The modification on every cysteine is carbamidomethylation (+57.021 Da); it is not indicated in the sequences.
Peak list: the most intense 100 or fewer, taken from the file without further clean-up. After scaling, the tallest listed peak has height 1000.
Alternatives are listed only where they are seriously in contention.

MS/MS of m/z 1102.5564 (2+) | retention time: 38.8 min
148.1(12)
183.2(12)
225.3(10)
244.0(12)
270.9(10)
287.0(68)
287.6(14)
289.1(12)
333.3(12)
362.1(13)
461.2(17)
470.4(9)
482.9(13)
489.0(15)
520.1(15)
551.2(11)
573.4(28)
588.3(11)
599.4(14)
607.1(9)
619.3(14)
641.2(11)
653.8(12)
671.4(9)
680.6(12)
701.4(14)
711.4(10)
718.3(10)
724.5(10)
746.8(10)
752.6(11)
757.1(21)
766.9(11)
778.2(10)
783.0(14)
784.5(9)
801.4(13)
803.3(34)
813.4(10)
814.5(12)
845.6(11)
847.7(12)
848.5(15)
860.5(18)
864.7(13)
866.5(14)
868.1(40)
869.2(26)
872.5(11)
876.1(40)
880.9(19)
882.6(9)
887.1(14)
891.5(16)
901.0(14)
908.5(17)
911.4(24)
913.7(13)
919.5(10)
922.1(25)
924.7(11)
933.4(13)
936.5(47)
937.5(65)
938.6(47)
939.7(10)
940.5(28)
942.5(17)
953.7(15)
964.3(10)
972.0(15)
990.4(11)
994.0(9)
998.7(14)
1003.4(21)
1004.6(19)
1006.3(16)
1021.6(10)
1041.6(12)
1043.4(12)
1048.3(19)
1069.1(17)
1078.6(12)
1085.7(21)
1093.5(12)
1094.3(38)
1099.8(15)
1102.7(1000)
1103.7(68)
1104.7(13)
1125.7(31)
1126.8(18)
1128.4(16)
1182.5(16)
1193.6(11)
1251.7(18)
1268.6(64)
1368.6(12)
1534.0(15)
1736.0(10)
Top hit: LLINNRPDGEEPGQPGAAAER, 0.90
Molecular formula: C92H150N30O33
Intensity explained: 10%
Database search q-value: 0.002
Protein match: Beta-lactamase hydrolase-like protein phosphatase-like domain-containing protein (TK0001_4868, A0A2N9AVV8)
Order taken from the database: L1-N4, N5-R6, P7-D8, G9-E11, P12-Q14, P15-R21
Annotation:
y7 671.4
b6 724.5
y17++ 876.1
a8 908.5
b8-NH3 919.5
b8 936.5
y10 953.7
p-H2O++ 1093.5
y12-H2O 1193.6
b11 1251.7
y13 1268.6
b14 1534.0

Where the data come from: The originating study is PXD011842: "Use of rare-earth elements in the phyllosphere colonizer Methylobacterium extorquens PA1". The sample was taken from Methylorubrum extorquens PA1. Experimental condition: strain: PA1; material: bacterial cells. Digested with trypsin. Instrument and fragmentation method: Orbitrap Fusion, HCD. Fragment masses are of low resolution, good to about 0.5 m/z.